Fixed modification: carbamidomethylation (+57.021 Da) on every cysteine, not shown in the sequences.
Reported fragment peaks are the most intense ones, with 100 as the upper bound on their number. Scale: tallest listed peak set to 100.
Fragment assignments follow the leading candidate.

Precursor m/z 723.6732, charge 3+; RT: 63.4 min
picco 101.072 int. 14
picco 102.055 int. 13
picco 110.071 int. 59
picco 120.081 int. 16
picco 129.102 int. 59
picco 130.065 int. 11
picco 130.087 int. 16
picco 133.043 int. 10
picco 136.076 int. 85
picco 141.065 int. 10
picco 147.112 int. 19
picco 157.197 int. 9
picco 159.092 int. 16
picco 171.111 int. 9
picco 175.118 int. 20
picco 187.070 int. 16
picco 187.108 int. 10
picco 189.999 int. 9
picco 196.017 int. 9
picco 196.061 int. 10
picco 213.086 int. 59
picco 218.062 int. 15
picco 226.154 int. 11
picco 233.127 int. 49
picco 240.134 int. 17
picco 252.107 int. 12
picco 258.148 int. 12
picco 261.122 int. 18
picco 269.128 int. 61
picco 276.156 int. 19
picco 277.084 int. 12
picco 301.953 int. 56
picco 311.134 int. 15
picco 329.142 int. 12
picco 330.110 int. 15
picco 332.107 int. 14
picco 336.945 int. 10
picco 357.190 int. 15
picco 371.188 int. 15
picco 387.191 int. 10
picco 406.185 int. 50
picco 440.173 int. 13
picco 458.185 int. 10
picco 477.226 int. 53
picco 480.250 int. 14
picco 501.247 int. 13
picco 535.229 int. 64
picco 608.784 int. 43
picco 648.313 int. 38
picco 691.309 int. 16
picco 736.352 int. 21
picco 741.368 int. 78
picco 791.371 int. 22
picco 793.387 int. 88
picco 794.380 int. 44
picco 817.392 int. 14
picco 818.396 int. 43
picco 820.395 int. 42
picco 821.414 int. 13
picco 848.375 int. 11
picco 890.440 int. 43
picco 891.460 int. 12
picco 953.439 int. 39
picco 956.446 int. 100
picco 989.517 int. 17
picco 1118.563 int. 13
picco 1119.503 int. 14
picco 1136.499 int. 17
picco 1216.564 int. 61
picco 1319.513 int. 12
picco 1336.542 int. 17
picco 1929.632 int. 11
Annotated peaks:
101.072 imm Q
102.055 imm E
110.071 imm H
120.081 imm F
129.102 y1-18
130.087 y1-17
136.076 imm Y
147.112 y1
213.086 PD internal
233.127 PY-28 internal
252.107 b2
258.148 y2-18
261.122 PY internal
276.156 y2
371.188 b6^2
477.226 b8^2
480.250 y4
608.784 y11^2
736.352 y7
741.368 b6
793.387 y8
820.395 b7-18
953.439 b8
956.446 y9
1119.503 y10
1216.564 y11
Top candidate: HNDKFVPDPYYGGAQGFEK
Chance of being right: 0.99
PTMs: none; Explained intensity: 53%; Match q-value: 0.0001; Measured neutral mass: 2167.998 Da

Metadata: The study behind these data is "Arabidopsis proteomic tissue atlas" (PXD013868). The biological source of the sample is Arabidopsis thaliana. Recorded for this sample: strain: Columbia-0; genotype: wild type. The protease used was trypsin. The mass spectrometer used was Q Exactive HF, with HCD as the fragmentation method.